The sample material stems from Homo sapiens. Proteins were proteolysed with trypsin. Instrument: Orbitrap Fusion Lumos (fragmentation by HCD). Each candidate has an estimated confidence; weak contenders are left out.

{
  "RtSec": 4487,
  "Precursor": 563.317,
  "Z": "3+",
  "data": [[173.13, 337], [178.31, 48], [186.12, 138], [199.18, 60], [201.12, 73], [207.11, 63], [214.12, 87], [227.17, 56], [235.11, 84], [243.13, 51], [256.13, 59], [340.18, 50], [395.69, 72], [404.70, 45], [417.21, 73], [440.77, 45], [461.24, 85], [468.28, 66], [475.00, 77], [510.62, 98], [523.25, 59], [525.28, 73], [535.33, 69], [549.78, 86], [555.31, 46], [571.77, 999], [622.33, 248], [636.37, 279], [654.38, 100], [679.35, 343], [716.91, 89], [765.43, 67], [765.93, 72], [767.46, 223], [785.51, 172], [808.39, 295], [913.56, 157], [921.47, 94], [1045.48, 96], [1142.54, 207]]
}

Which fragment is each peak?
525.28 = y5, 622.33 = y6 +P, 679.35 = y7 +G, 340.18 = y7 2+, 808.39 = y8 +E, 404.70 = y8 2+, 921.47 = y9 +L, 461.24 = y9 2+, 716.91 = y14 2+, 765.43 = y15 2+ +P, 510.62 = y15 3+, 256.13 = b2 +(+57.02)-TP, 468.28 = b4 +LV, 555.31 = b5 +S, 654.38 = b6 +V, 767.46 = b7 +L, 186.12 = y2-H2O, 395.69 = y8-H2O 2+, 636.37 = b6-H2O, 199.18 = int(LL-CO), 227.17 = int(LL), 243.13 = int(LE), 765.93 = y15 2+ 13C

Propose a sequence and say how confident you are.
(+57.02)-TPLVSVLLEGPPHSGK
ID confidence: good, 85%